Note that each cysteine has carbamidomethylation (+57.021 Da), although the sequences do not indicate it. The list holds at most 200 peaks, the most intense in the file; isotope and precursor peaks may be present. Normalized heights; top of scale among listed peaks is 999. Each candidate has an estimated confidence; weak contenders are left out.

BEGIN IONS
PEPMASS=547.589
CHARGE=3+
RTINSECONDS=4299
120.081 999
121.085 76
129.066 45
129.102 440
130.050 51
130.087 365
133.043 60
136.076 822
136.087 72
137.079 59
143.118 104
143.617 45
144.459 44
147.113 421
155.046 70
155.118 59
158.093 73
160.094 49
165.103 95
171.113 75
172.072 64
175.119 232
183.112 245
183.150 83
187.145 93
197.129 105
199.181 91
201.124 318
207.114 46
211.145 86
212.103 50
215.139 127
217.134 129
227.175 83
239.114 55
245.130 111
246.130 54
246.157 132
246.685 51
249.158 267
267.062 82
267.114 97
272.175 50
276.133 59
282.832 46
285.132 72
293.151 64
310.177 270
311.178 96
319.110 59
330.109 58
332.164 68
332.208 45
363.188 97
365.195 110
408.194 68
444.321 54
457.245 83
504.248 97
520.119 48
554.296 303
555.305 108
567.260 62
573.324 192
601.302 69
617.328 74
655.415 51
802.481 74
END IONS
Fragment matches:
147.113 y(1)
310.177 y(2)
457.245 y(3)
554.296 y(4)
172.072 b(2)
129.102 y(1)-18
130.087 y(1)-17
293.151 y(2)-17
155.046 b(2)-17
319.110 internal TGC
408.194 internal PFY
120.081 imm. F
133.043 imm. C(cam)
136.076 imm. Y
121.085 imm. F isotope
137.079 imm. Y isotope
311.178 y(2) isotope
Sequences that fit: {"NGEAFHTGCIPFYK": "high, 90%"}
Modifications: only the fixed ones
Formula: C75H105N19O21S
Share of listed intensity explained: 48%
Bond coverage: 5 of 13
Source protein: Ribonucleoside-diphosphate reductase (nrdA, B4EZ31)
Position in protein: 270-283
Order not shown by the fragments: N1-G2, E3-I10

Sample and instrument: Organisms in this study: Candida albicans and Proteus mirabilis HI4320. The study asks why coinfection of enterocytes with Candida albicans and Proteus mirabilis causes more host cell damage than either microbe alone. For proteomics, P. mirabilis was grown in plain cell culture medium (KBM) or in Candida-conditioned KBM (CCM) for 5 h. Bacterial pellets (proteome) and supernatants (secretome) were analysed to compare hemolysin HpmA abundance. The sample: strain: HI4320; medium: KBM cell culture medium; treatment: none (unconditioned medium); time: 5 h. Protein cleavage by trypsin. The measurements were made on Q Exactive HF.